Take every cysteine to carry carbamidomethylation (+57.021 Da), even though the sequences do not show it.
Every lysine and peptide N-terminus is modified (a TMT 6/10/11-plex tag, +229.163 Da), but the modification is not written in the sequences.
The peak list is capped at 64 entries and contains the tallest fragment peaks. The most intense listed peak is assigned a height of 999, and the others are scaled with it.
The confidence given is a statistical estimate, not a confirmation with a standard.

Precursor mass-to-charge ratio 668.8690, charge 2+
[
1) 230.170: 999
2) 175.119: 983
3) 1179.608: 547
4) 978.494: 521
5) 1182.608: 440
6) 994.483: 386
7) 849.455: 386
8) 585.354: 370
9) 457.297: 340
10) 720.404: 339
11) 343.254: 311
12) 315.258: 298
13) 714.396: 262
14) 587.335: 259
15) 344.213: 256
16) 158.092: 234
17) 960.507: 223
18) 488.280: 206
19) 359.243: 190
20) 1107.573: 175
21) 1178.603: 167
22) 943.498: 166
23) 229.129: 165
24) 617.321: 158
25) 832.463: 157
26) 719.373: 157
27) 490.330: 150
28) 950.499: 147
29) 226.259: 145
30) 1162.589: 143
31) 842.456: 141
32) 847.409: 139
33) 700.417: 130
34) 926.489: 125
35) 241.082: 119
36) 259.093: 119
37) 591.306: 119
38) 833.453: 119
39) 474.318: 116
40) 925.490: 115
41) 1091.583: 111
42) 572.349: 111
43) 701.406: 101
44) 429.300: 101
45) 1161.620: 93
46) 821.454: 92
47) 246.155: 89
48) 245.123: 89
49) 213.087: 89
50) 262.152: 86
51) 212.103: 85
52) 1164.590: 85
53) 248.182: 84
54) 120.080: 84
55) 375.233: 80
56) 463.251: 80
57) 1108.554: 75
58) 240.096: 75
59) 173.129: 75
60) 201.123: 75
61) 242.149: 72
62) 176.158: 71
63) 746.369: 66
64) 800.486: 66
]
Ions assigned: 120.080 = immonium F, 158.092 = y1-NH3, 175.119 = y1, 229.129 = y2-NH3, 230.170 = intact tag, 246.155 = y2, 315.258 = a1, 343.254 = b1, 359.243 = y3, 488.280 = y4, 490.330 = b2, 617.321 = y5, 720.404 = b4, 746.369 = y6, 821.454 = a5, 847.409 = y7, 849.455 = b5, 950.499 = a6, 978.494 = b6, 994.483 = y8, 1091.583 = b7
Shortlist:
- LFTEEELAR | 99%
Modifications: only the fixed ones | Chemical formula: C57[13C]4H98N13[15N]O19 | Intensity explained: 48% | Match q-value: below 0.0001 | Taxon: Homo sapiens | Observed mass: 1335.723 Da

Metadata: The material is from Homo sapiens. Conditions of this sample: strain: SaOS-2; material: osteosarcoma cells; tmt mix: MST4 overexpression and empty vector control, three replicates each. The enzyme used for digestion was trypsin. Acquired on Orbitrap Fusion with HCD.